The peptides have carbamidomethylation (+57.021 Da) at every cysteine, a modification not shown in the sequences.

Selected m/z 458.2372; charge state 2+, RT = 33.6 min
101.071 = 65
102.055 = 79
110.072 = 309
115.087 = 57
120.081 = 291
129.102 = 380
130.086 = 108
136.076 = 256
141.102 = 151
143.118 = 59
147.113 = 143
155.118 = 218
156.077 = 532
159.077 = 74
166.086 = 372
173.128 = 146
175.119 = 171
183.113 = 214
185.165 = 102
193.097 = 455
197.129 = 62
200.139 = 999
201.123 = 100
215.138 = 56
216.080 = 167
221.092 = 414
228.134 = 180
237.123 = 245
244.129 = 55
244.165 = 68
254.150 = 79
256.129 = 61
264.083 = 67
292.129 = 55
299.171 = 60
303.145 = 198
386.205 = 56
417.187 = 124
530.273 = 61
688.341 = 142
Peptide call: NISAINFH (99%)
Mods: none
Chemical formula: C41H62N12O12
Monoisotopic mass: 914.4610 Da
Error: -1.3 ppm
Backbone bonds with an ion: 5 of 7
From protein: Protein TASOR (TASOR, Q9UK61)
Location: 544-551
Observed mass: 914.460 Da
Stretches of unproven order: N1-I2, S3-A4
Peak identities: 156.077 [y(1)+]; 303.145 [y(2)+]; 417.187 [y(3)+]; 530.273 [y(4)+]; 688.341 [y(6)+]; 228.134 [b(2)+]; 386.205 [b(4)+]; 200.139 [a(2)+]; 299.171 [internal-AIN]; 110.072 [immonium H]; 120.081 [immonium F]

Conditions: Source species: Homo sapiens. Experimental condition: strain: SH-SY5Y; material: cells; genotype: TurboID-TDP43 wild type; extract: streptavidin pull-down. For digestion, trypsin was used. These are HCD spectra acquired on Q Exactive.